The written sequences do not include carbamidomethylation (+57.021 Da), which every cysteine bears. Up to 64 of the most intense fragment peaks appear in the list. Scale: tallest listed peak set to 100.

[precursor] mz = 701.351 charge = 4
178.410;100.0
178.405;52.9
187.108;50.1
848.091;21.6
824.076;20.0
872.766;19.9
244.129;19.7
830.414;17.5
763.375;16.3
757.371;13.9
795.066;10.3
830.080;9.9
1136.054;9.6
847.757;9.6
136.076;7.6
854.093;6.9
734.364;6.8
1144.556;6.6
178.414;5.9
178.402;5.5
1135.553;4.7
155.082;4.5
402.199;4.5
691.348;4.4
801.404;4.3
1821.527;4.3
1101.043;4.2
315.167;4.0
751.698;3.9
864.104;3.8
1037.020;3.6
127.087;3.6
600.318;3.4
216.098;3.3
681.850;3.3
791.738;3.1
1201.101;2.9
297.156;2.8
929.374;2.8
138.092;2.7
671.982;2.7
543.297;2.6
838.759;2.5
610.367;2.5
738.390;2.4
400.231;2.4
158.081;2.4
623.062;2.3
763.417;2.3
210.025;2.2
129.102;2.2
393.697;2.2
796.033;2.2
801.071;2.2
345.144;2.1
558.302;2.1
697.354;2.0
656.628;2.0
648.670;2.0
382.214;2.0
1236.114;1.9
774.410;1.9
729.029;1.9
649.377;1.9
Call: RLEIHGGPPQNYIASHTAEESLSAGPA
Match probability: 0.99
Next best: none in contention
Mods: none; Elemental formula: C121H188N36O41; Calculated monoisotopic mass: 2801.3733 Da; Matched intensity: 42%; Bond coverage: 13 of 26; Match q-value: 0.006; Species: Homo sapiens
Identified fragments:
127.087 → b(2)-NH3^2+
136.076 → Imm-Y
187.108 → y(2)
216.098 → SAG internal
244.129 → y(3)
297.156 → y(4)-H2O
315.167 → y(4)
382.214 → b(7)^2+
402.199 → y(5)
543.297 → b(10)^2+
600.318 → b(11)^2+
649.377 → b(5)
681.850 → b(12)^2+
691.348 → b(19)^3+
734.364 → b(20)^3+
738.390 → b(13)^2+
763.375 → b(21)^3+
763.417 → b(7)
801.071 → b(22)^3+
801.404 → b(22)^3+ iso1
830.080 → b(23)^3+
830.414 → b(23)^3+ iso1
872.766 → b(25)^3+
1101.043 → b(20)^2+
1135.553 → b(21)-H2O^2+
1136.054 → b(21)-NH3^2+
1144.556 → b(21)^2+
1201.101 → b(22)^2+
1236.114 → b(23)-NH3^2+

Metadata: In terms of species, the sample is from Homo sapiens. The proteins underwent trypsin digestion. Instrument: Orbitrap Fusion Lumos (fragmentation by HCD).